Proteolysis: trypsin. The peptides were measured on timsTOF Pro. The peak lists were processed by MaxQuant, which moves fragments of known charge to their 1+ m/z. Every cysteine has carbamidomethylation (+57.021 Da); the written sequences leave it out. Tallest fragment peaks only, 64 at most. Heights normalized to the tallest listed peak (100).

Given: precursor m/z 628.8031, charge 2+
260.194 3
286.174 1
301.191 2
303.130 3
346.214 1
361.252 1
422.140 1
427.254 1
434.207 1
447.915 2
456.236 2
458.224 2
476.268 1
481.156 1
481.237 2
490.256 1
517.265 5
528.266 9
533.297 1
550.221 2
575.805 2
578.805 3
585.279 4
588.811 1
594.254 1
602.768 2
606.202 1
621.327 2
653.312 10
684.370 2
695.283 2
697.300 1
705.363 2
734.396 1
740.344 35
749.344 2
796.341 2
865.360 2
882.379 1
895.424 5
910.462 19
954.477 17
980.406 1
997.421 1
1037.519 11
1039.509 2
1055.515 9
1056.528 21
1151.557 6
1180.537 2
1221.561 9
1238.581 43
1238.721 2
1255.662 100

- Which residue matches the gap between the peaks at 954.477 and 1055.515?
  Gap: 101.038 | Match: threonine (T) | Residue mass: 101.048

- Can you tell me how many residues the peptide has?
  Residues: 10.

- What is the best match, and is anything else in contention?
  SNTK(hib)SYDDLK (confidence 0.90)

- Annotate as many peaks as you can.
  260.194 y2, 303.130 b3, 481.156 internal SYDD, 490.256 y4, 517.265 b4, 528.266 y8²⁺, 585.279 y9²⁺, 653.312 y5, 740.344 y6, 749.344 b6-H2O, 865.360 b7-NH3, 882.379 b7, 954.477 y7, 997.421 b8, 1037.519 y8-H2O, 1055.515 y8, 1151.557 y9-H2O